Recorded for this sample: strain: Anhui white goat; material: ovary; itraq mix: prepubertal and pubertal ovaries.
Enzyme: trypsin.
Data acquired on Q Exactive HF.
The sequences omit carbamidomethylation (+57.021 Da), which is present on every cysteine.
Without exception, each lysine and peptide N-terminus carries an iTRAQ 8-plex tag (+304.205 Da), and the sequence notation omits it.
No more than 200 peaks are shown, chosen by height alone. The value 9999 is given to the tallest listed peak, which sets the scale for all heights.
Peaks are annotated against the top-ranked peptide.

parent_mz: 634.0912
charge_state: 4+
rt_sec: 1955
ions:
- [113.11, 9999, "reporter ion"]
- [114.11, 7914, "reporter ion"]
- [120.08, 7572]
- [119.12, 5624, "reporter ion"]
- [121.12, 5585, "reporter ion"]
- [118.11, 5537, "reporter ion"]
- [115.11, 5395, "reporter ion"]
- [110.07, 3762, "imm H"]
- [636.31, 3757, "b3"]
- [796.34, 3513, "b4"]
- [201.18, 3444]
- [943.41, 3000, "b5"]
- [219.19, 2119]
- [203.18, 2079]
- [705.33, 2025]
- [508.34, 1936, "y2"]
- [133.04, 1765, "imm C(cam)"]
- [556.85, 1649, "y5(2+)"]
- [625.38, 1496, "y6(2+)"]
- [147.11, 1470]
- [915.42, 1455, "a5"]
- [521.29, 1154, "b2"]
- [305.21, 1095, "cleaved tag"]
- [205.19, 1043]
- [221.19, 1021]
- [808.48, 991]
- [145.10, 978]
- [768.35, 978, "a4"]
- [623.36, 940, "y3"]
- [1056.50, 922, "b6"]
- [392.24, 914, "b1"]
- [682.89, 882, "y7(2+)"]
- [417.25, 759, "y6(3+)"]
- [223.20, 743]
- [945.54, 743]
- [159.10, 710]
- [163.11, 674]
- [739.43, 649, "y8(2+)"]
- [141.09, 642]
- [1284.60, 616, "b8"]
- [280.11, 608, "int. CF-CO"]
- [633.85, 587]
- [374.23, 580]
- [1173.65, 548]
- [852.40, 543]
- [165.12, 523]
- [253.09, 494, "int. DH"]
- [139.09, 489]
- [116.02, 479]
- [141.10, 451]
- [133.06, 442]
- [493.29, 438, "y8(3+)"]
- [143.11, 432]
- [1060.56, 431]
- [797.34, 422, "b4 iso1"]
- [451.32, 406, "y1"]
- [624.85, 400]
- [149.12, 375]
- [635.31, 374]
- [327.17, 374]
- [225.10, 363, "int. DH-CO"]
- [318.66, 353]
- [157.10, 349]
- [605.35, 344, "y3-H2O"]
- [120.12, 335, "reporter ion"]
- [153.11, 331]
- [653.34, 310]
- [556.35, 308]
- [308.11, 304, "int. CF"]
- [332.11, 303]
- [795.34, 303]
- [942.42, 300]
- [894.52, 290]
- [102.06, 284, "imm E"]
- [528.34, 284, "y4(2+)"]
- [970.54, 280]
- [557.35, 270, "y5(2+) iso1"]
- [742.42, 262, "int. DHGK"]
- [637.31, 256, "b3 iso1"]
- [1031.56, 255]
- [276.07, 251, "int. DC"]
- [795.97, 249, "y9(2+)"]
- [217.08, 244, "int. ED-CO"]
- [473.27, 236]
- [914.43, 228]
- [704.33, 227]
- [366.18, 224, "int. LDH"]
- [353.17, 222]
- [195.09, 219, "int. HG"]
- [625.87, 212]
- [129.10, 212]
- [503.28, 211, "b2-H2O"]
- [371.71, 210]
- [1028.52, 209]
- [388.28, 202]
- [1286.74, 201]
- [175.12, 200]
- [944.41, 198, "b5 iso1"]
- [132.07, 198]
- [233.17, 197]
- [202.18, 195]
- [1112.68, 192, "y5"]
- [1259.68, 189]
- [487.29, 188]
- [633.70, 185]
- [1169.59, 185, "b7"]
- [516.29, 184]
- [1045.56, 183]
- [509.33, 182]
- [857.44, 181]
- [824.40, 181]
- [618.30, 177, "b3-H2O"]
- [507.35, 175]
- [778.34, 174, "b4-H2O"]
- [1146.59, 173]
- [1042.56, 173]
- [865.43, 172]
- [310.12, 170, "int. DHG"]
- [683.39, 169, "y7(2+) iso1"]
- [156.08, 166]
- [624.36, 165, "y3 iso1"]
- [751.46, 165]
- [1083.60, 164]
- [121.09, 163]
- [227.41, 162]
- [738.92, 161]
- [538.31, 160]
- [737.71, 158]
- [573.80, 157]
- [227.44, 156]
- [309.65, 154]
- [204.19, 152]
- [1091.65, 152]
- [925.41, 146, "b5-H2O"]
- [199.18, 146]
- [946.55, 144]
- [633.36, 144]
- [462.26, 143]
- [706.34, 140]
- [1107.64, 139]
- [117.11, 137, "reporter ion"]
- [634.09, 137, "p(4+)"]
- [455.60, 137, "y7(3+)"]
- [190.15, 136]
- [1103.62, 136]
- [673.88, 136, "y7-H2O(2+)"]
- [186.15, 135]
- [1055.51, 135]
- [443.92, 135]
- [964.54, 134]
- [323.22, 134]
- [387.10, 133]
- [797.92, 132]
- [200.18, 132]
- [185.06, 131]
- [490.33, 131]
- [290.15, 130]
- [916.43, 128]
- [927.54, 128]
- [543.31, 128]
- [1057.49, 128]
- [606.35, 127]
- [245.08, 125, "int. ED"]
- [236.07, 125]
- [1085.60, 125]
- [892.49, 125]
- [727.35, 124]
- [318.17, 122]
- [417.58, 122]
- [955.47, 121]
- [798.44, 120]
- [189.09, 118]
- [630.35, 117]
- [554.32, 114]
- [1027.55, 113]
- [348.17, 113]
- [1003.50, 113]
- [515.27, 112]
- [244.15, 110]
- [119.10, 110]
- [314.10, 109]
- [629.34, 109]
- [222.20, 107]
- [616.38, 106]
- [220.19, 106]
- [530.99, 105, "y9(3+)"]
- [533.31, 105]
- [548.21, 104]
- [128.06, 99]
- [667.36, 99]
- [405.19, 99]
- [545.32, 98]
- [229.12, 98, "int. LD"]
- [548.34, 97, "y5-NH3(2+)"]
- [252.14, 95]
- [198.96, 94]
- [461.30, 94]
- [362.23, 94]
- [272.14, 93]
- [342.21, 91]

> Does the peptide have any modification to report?
No.

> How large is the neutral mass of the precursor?
2532.336 Da, from (m/z − 1.00728) × 4.

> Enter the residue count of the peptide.
Residue count: 14.

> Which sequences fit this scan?
1) SEDCFILDHGKDGK, near certain

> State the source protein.
Gelsolin (GSN, Q3SX14, Bos taurus), residues 277 to 290 (not unique: other genes encoding it, 5).

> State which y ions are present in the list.
y1, y2, y3, y4, y5, y6, y7, y8 and y9.